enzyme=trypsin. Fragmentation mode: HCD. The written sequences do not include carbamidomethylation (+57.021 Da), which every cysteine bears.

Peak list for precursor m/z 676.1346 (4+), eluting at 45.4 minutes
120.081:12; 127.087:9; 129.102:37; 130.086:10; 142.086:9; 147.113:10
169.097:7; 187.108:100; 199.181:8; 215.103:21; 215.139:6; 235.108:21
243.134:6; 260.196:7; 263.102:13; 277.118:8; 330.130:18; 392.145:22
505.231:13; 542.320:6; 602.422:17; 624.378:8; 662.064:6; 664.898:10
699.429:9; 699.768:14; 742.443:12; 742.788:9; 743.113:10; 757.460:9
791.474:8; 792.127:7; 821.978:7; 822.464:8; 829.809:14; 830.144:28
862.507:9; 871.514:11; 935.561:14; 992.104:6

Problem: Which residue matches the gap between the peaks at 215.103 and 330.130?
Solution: For a gap of 115.027, the match is aspartate (D), with residue mass 115.027.

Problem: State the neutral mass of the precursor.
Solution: Using (m/z − 1.00728) × 4, the mass is 2700.509 Da.

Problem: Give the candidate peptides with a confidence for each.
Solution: DVDFELIKVEGKVGGRLEDTKLIK 0.99

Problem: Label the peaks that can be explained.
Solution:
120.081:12 [imm F]; 127.087:9 [unknown]; 129.102:37 [y1-H2O+]; 130.086:10 [y1-NH3+]; 142.086:9 [unknown]; 147.113:10 [y1+]
169.097:7 [unknown]; 187.108:100 [a2+]; 199.181:8 [unknown]; 215.103:21 [b2+]; 215.139:6 [internal EL-CO]; 235.108:21 [internal DF-CO]
243.134:6 [internal EL]; 260.196:7 [y2+]; 263.102:13 [internal DF]; 277.118:8 [internal FE]; 330.130:18 [b3+]; 392.145:22 [internal DFE]
505.231:13 [internal DFEL]; 542.320:6 [unknown]; 602.422:17 [y5+]; 624.378:8 [unknown]; 662.064:6 [unknown]; 664.898:10 [y12++]
699.429:9 [y19+++]; 699.768:14 [y19+++ M+1]; 742.443:12 [y20+++]; 742.788:9 [unknown]; 743.113:10 [unknown]; 757.460:9 [y14++]
791.474:8 [y21+++]; 792.127:7 [unknown]; 821.978:7 [y15++]; 822.464:8 [unknown]; 829.809:14 [y22+++]; 830.144:28 [y22+++ M+1]
862.507:9 [y16-H2O++]; 871.514:11 [y16++]; 935.561:14 [y17++]; 992.104:6 [y18++]

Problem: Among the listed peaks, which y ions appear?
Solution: y1, y2, y5, y12, y14, y15, y16, y17, y18, y19, y20, y21 and y22.

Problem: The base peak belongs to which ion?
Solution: m/z 187.108 is labelled a2+, which refers to the first 2 residues (DV), charge 1+, minus CO.